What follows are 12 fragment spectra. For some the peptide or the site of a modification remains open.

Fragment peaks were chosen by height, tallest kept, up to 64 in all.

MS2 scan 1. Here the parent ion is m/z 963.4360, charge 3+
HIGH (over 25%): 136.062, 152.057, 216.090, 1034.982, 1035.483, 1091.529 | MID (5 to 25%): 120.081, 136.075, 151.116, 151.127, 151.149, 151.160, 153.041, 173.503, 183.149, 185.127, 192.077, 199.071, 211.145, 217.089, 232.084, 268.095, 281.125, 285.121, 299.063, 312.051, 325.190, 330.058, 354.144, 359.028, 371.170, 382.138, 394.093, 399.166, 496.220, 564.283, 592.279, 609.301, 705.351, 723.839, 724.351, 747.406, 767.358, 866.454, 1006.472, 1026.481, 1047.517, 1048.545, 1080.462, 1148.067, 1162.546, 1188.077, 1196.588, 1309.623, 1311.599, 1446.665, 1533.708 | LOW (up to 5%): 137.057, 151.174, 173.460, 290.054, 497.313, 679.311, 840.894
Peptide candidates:
  SQS(+79.97)NPILGSPFFSHFDGQDSYAAAVR(+10.01) (80%)
  S(+79.97)QSNPILGSPFFSHFDGQDSYAAAVR(+10.01) (15%)
Same sequence; the site is what is uncertain.
Ion assignments (top candidate): y1 = 185.127 | y5 = 497.313 | y7 = 747.406 | y10 = 1047.517 | y11 = 1162.546 | y12 = 1309.623 | y13 = 1446.665 | y13(2+) = 723.839 | y14 = 1533.708 | y14(2+) = 767.358 | y15(2+) = 840.894 | y18(2+) = 1006.472 | y19(2+) = 1034.982 | y20(2+) = 1091.529 | y21(2+) = 1148.067 | y22(2+) = 1196.588 | y19-NH3(2+) = 1026.481 | y22-NH3(2+) = 1188.077 | b2-NH3 = 199.071 | b3-H3PO4 = 285.121 | b4-H3PO4 = 399.166 | b5-H3PO4 = 496.220 | b6-H3PO4 = 609.301 | b9-H3PO4 = 866.454 | int. PI-CO = 183.149 | int. PI = 211.145 | int. NPI = 325.190 | immonium F = 120.081 | immonium Y = 136.075 | y13(2+) 13C = 724.351 | y19(2+) 13C = 1035.483

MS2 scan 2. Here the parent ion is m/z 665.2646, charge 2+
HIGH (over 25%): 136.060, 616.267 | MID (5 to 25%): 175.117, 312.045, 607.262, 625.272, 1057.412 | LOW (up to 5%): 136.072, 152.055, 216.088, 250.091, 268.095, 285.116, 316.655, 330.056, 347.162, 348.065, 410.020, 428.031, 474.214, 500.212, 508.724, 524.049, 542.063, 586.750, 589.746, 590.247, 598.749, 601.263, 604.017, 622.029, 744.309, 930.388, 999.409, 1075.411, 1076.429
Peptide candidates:
  SQS(+79.97)WEERGDR (90%)
  S(+79.97)QSWEERGDR (5%)
Same sequence; the site is what is uncertain.
Share of listed intensity explained: 58%
Ion assignments (top candidate): y1 = 175.117 | y3 = 347.162 | y5(2+) = 316.655 | y7(2+) = 474.214 | y6-NH3 = 744.309 | y7-NH3 = 930.388 | y8-H3PO4(2+) = 508.724 | b3-H3PO4 = 285.116 | b9-H3PO4 = 1057.412 | precursor-H3PO4(2+) = 616.267

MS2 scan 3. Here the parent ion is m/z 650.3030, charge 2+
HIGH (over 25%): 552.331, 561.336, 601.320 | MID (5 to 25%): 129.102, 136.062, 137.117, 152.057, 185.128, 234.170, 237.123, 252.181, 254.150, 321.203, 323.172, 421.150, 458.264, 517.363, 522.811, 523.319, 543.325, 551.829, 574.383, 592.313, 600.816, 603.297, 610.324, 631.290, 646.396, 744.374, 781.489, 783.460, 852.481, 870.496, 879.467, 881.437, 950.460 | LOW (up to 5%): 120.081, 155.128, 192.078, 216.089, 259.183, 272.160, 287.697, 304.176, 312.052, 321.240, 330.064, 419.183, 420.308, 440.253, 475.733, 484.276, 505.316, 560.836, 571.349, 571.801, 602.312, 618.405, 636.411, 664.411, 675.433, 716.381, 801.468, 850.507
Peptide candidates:
  SR(+10.01)S(+79.97)PIIHS(+79.97)PK(+8.01) (98%)
Share of listed intensity explained: 43%
Ion assignments: y1 = 155.128 | y2 = 252.181 | y3 = 419.183 | y7 = 879.467 | b2 = 254.150 | b3 = 421.150 | b5 = 631.290 | b6 = 744.374 | b7 = 881.437 | y1-H2O = 137.117 | y2-H2O = 234.170 | y3-H3PO4 = 321.203 | y4-H3PO4 = 458.264 | y5-H3PO4 = 571.349 | y7-H3PO4 = 781.489 | b2-NH3 = 237.123 | b3-H3PO4 = 323.172 | b6-H3PO4 = 646.396 | b7-H3PO4 = 783.460 | b8-H3PO4 = 950.460 | b8-H3PO4(2+) = 475.733 | a5 = 603.297 | a6 = 716.381 | precursor-H3PO4(2+) = 601.320

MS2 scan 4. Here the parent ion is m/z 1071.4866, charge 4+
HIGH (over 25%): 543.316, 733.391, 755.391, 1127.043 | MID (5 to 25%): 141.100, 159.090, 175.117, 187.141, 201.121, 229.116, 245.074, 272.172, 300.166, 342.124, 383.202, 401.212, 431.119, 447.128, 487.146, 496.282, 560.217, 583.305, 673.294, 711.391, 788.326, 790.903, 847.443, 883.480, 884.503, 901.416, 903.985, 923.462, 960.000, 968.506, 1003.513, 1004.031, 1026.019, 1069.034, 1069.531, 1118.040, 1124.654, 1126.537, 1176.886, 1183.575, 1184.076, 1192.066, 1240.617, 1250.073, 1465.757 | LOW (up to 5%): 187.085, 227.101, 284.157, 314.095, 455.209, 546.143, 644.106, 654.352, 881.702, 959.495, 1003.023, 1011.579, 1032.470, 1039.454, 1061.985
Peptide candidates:
  LWTLSANDMEDDS(+79.97)MDLIDSDELLDPEDLKKPDPASLR (90%)
  LWTLS(+79.97)ANDMEDDSMDLIDSDELLDPEDLKKPDPASLR (5%)
Same sequence; the site is what is uncertain.
Share of listed intensity explained: 77%
Ion assignments (top candidate): y1 = 175.117 | y5 = 543.316 | y7 = 755.391 | y8 = 883.480 | y9 = 1011.579 | y10 = 1124.654 | y13 = 1465.757 | y13(2+) = 733.391 | y14(2+) = 790.903 | y15(2+) = 847.443 | y16(2+) = 903.985 | y17(2+) = 968.506 | y18(2+) = 1026.019 | y19(2+) = 1069.531 | y20(2+) = 1127.043 | y21(2+) = 1183.575 | b2 = 300.166 | b3 = 401.212 | b8 = 901.416 | b9 = 1032.470 | y17-H2O(2+) = 959.495 | y17-NH3(2+) = 960.000 | y20-H2O(2+) = 1118.040 | b3-H2O = 383.202 | b4-H2O = 496.282 | b5-H2O = 583.305 | b6-H2O = 654.352 | int. LS = 201.121 | int. PE = 227.101 | int. DL = 229.116 | int. ED = 245.074 | int. DPE = 342.124 | int. DSDE = 447.128 | int. LDPE = 455.209 | int. PEDLKK = 711.391 | immonium W = 159.090 | y21(2+) 13C = 1184.076

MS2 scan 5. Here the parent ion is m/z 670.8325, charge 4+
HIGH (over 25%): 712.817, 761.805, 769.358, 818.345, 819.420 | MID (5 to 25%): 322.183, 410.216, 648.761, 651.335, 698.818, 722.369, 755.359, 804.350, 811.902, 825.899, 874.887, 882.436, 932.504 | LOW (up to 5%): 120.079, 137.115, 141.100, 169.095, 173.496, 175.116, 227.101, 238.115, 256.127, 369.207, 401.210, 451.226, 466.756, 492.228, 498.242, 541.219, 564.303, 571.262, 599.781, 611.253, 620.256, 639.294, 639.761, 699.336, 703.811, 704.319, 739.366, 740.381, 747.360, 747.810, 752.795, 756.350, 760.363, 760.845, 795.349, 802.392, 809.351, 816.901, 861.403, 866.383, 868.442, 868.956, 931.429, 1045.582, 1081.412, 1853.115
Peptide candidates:
  RQES(+79.97)RTQDASGPELILPASIEFR (70%)
  RQESRT(+79.97)QDASGPELILPASIEFR (30%)
Same sequence; the site is what is uncertain.
Ion assignments (top candidate): y1 = 175.116 | y2 = 322.183 | y3 = 451.226 | y4 = 564.303 | y5 = 651.335 | y6 = 722.369 | y7 = 819.420 | y7(2+) = 410.216 | y8 = 932.504 | y8(2+) = 466.756 | y9 = 1045.582 | y20(3+) = 756.350 | b8 = 1081.412 | b8(2+) = 541.219 | b10(2+) = 620.256 | b11(2+) = 648.761 | b13(2+) = 761.805 | b14(2+) = 818.345 | b15(2+) = 874.887 | b16(2+) = 931.429 | y7-NH3 = 802.392 | y7-H2O(2+) = 401.210 | b6-H3PO4 = 740.381 | b8-H3PO4(2+) = 492.228 | b10-H3PO4(2+) = 571.262 | b10-H2O(2+) = 611.253 | b11-H3PO4(2+) = 599.781 | b11-H2O(2+) = 639.761 | b13-H3PO4(2+) = 712.817 | b13-H2O(2+) = 752.795 | b14-H3PO4(2+) = 769.358 | b14-H2O(2+) = 809.351 | b15-H3PO4(2+) = 825.899 | b15-NH3(2+) = 866.383 | b16-H3PO4(2+) = 882.436 | int. PA-CO = 141.100 | int. PA = 169.095 | int. PE = 227.101 | int. PAS-H2O = 238.115 | int. PAS = 256.127 | int. LPAS = 369.207 | int. PASIE = 498.242 | immonium F = 120.079

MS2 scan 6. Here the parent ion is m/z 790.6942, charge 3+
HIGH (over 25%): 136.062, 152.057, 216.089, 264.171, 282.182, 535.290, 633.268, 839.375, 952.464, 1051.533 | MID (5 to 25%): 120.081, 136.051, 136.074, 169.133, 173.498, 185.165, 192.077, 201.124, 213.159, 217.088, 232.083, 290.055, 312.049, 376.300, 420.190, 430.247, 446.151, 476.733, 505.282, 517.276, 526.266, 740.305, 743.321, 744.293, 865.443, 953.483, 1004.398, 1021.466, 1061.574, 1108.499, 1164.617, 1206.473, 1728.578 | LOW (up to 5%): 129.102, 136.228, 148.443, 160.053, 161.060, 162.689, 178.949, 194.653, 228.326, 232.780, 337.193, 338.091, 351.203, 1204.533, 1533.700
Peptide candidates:
  R(+10.01)PPS(+79.97)PDVIVLSDNEQPSS(+79.97)PR(+10.01) (98%)
Share of listed intensity explained: 59%
Ion assignments: y2 = 282.182 | y5 = 633.268 | y10 = 1206.473 | b2 = 264.171 | b6 = 740.305 | b7 = 839.375 | b7(2+) = 420.190 | b8 = 952.464 | b8(2+) = 476.733 | b9 = 1051.533 | b9(2+) = 526.266 | b10 = 1164.617 | y3-H3PO4 = 351.203 | y3-H2O(2+) = 216.089 | y5-H3PO4 = 535.290 | y6-H2O = 743.321 | y6-NH3 = 744.293 | y9-H3PO4 = 1021.466 | y10-H3PO4 = 1108.499 | b4-H3PO4 = 430.247 | int. VI-CO = 185.165 | int. LS = 201.124 | int. VI = 213.159 | int. SDNE = 446.151 | b8 13C = 953.483

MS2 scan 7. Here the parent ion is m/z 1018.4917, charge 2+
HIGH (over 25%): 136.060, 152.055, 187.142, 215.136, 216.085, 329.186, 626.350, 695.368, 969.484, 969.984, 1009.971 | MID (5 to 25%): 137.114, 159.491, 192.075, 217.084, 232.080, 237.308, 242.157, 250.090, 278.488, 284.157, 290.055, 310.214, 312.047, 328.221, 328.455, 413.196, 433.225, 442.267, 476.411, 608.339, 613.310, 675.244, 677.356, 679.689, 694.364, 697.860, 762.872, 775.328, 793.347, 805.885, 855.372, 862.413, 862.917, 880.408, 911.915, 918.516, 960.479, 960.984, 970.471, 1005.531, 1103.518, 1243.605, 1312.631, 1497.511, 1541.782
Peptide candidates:
  TLLSESSSQSSK(+8.01)S(+79.97)PSLSSK(+8.01) (98%)
Share of listed intensity explained: 63%
Ion assignments: y2 = 242.157 | y3 = 329.186 | y4 = 442.267 | y6 = 626.350 | y7 = 793.347 | y10 = 1103.518 | b2 = 215.136 | b3 = 328.221 | b12 = 1243.605 | y1-H2O = 137.114 | y6-H2O = 608.339 | y7-H3PO4 = 695.368 | y7-H2O = 775.328 | y9-H3PO4 = 918.516 | y10-H3PO4 = 1005.531 | y14-H3PO4(2+) = 697.860 | y16-H3PO4(2+) = 805.885 | y17-H3PO4(2+) = 862.413 | b6-H2O = 613.310 | b13-H3PO4 = 1312.631 | a2 = 187.142 | precursor-H3PO4(2+) = 969.484 | precursor-NH3(2+) = 1009.971 | y17-H3PO4(2+) 13C = 862.917 | precursor-H3PO4(2+) 13C = 969.984 | precursor-H3PO4(2+) 13C2 = 970.471

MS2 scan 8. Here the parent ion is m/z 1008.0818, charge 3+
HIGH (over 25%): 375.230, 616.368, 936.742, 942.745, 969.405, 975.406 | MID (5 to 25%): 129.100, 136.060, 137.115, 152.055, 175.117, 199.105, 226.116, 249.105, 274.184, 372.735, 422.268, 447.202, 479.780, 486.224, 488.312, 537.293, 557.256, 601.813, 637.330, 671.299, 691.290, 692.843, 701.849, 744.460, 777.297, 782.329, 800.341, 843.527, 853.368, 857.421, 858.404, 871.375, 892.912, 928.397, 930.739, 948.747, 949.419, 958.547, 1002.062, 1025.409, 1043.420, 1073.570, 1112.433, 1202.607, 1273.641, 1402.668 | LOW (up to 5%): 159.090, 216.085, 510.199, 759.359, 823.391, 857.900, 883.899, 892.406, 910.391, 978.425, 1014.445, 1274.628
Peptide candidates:
  EREAANEAGDS(+79.97)S(+79.97)QDEAEDDVKQITVR (99%)
Share of listed intensity explained: 57%
Ion assignments: y1 = 175.117 | y2 = 274.184 | y3 = 375.230 | y4 = 488.312 | y5 = 616.368 | y6 = 744.460 | y6(2+) = 372.735 | y7 = 843.527 | y7(2+) = 422.268 | y8 = 958.547 | y8(2+) = 479.780 | y9 = 1073.570 | y9(2+) = 537.293 | y10 = 1202.607 | y10(2+) = 601.813 | y11 = 1273.641 | y11(2+) = 637.330 | y12(2+) = 701.849 | y13(2+) = 759.359 | y14(2+) = 823.391 | b4 = 486.224 | b5 = 557.256 | b6 = 671.299 | b7 = 800.341 | b8 = 871.375 | b9 = 928.397 | b10 = 1043.420 | y12-H2O(2+) = 692.843 | y15-H3PO4(2+) = 857.900 | b7-H2O = 782.329 | b8-H2O = 853.368 | b9-H2O = 910.391 | b10-H2O = 1025.409 | b11-H3PO4 = 1112.433 | precursor-H3PO4(3+) = 975.406 | precursor-H2O(3+) = 1002.062 | y15-H3PO4(2+) 13C = 858.404 | y11 13C = 1274.628

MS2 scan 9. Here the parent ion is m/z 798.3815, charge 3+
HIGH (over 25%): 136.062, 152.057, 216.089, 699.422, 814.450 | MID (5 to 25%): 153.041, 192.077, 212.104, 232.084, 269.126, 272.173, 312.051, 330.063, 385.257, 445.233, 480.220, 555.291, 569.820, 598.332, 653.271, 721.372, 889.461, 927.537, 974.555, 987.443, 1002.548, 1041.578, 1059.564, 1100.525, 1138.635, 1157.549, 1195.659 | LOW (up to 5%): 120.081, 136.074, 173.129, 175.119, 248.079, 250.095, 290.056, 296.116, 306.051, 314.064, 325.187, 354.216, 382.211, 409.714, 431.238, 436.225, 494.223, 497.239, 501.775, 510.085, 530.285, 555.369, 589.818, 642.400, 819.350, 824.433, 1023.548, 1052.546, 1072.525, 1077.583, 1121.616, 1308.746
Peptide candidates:
  S(+79.97)ISREPS(+79.97)PALGPNLDGSGLLPR (65%)
  SIS(+79.97)REPS(+79.97)PALGPNLDGSGLLPR (35%)
Same sequence; the site is what is uncertain.
Ion assignments (top candidate): y1 = 175.119 | y2 = 272.173 | y3 = 385.257 | y5 = 555.369 | y6 = 642.400 | y7 = 699.422 | y8 = 814.450 | y9 = 927.537 | y10 = 1041.578 | y11 = 1138.635 | y11(2+) = 569.820 | y12 = 1195.659 | y12(2+) = 598.332 | y13 = 1308.746 | b5 = 653.271 | y11-NH3 = 1121.616 | y12-NH3(2+) = 589.818 | b5-H3PO4 = 555.291 | b7-H3PO4 = 819.350 | b9-H3PO4 = 987.443 | b9-H3PO4(2+) = 494.223 | b10-H3PO4 = 1100.525 | b11-H3PO4 = 1157.549 | int. GPN = 269.126 | int. PNL = 325.187 | int. LGPN = 382.211 | int. PNLDG = 497.239

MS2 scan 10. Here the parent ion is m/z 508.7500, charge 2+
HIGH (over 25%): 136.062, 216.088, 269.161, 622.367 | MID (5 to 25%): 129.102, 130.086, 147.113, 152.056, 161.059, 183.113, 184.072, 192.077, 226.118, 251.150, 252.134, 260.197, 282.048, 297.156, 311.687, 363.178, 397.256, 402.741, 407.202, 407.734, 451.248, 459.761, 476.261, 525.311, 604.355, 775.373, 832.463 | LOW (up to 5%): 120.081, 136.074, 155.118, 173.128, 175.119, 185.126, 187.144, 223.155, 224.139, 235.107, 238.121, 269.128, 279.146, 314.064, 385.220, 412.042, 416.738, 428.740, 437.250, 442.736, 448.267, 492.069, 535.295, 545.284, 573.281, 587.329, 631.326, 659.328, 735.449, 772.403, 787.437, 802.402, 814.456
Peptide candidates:
  NS(+79.97)LPQHLK (99%)
Share of listed intensity explained: 42%
Ion assignments: y1 = 147.113 | y2 = 260.197 | y3 = 397.256 | y4 = 525.311 | y5 = 622.367 | y5(2+) = 311.687 | y6 = 735.449 | b2 = 282.048 | y1-H2O = 129.102 | y1-NH3 = 130.086 | y7-H3PO4(2+) = 402.741 | b2-H3PO4 = 184.072 | b3-H3PO4 = 297.156 | b6-H3PO4 = 659.328 | b7-H3PO4 = 772.403 | precursor-H3PO4(2+) = 459.761 | int. PQH = 363.178 | int. LPQH = 476.261

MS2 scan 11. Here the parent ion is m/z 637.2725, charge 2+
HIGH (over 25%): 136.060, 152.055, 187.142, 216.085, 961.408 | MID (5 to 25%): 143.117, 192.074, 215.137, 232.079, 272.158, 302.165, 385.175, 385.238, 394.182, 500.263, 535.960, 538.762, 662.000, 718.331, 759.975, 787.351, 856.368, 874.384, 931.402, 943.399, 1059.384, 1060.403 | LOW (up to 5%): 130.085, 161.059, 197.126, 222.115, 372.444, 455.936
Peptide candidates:
  TLSSS(+79.97)SMDLSR(+10.01) (85%)
  TLSSSS(+79.97)MDLSR(+10.01) (5%)
  TLSS(+79.97)SSMDLSR(+10.01) (5%)
Same sequence; the site is what is uncertain.
Share of listed intensity explained: 52%
Ion assignments (top candidate): y2 = 272.158 | y3 = 385.238 | y4 = 500.263 | y6 = 718.331 | y9 = 1059.384 | b2 = 215.137 | b3 = 302.165 | y7-H3PO4 = 787.351 | y7-H3PO4(2+) = 394.182 | y8-H3PO4 = 874.384 | y9-H3PO4 = 961.408 | b2-H2O = 197.126 | a2 = 187.142 | y9 13C = 1060.403

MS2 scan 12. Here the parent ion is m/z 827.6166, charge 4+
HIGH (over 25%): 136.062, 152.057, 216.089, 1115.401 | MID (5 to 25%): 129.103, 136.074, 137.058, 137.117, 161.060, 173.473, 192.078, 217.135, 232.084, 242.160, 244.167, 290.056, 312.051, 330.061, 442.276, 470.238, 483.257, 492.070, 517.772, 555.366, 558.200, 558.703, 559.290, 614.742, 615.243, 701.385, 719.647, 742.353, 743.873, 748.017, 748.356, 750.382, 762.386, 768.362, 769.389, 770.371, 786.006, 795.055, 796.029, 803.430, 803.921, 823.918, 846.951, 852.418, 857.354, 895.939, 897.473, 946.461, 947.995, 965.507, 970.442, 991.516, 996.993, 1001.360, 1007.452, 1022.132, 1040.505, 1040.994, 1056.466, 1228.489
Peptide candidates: no confident match

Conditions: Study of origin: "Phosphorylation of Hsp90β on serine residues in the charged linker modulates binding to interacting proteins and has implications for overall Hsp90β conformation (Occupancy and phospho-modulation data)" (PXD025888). This one is from Homo sapiens. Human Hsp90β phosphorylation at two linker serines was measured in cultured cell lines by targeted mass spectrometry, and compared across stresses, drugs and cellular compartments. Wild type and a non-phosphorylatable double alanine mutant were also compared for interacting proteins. MS used: Orbitrap Fusion.